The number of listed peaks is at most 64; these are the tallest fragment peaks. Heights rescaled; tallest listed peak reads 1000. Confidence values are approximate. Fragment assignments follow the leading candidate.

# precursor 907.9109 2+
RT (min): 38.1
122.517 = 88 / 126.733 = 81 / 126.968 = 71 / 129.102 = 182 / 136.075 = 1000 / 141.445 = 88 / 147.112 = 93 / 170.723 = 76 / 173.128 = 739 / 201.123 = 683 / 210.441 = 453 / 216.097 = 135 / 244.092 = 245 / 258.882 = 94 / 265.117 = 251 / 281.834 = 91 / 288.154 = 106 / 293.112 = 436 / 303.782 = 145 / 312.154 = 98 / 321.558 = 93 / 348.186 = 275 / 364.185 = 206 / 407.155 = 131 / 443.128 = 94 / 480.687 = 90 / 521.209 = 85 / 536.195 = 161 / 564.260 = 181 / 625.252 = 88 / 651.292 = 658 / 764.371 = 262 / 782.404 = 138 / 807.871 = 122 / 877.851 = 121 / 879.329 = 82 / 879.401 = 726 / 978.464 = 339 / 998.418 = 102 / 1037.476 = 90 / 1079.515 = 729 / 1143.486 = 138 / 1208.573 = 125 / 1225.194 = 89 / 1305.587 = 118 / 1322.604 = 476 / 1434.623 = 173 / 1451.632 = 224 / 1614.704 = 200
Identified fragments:
- 147.112: y1
- 348.186: y3
- 564.260: y5
- 651.292: y6
- 764.371: y7
- 879.401: y8
- 978.464: y9
- 1079.515: y10
- 1322.604: y12
- 1451.632: y13
- 1614.704: y14
- 201.123: b2
- 364.185: b3
- 129.102: y1-H2O
- 1305.587: y12-NH3
- 1434.623: y13-NH3
- 173.128: a2
- 216.097: internal EN-CO
- 244.092: internal EN
- 265.117: internal YE-CO
- 288.154: internal LSS
- 293.112: internal YE
- 407.155: internal YEN
- 536.195: internal YENQ(+0.98)
- 136.075: imm. Y
Putative peptide: SIYENQ(+0.98)TVDLSSESNK (80%) or SIYEN(+0.98)QTVDLSSESNK (5%)
Protein: GRIP and coiled-coil domain-containing protein 2-like (LOC116301995, A0A6P8IJG5)
Protein positions: 542-557

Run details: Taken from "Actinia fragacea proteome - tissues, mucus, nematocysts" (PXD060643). Sample from Actinia fragacea. The sample: extract: SDT buffer protein extract, trypsin digest. Cleaved with trypsin. Acquisition details: instrument Q Exactive HF, fragmentation HCD.